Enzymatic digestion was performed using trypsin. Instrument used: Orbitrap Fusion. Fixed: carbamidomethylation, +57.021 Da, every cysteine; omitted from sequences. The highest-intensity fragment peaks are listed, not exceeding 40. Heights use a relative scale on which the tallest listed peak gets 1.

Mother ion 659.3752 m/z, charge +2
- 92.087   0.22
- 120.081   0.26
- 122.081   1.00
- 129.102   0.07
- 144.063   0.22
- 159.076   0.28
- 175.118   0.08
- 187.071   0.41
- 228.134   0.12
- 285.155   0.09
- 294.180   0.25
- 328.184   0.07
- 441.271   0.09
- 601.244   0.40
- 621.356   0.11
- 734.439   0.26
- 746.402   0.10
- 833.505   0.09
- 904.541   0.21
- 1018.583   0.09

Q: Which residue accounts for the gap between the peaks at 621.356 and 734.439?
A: Here the gap is 113.083, a match for leucine or isoleucine (L/I) with its residue mass of 113.084.

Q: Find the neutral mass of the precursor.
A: Subtract 1.00728 from the m/z and multiply the result by 2: 1316.736 Da.

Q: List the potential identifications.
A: DALNAVILDVFK [confident]

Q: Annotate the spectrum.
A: y2 at 294.180, y5 at 621.356, y6 at 734.439, y7 at 833.505, y8 at 904.541, y9 at 1018.583, b2 at 187.071, y1-H2O at 129.102, a2 at 159.076, int(LN) at 228.134, int(NAV) at 285.155, int(LDV) at 328.184, imm. F at 120.081

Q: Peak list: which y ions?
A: y2, y5, y6, y7, y8 and y9.

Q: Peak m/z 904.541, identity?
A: The peak at m/z 904.541 is the ion y8, which here means the last 8 residues (AVILDVFK), charge 1+.

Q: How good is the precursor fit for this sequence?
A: m/z (calc) = 659.3743; error = +1.4 ppm.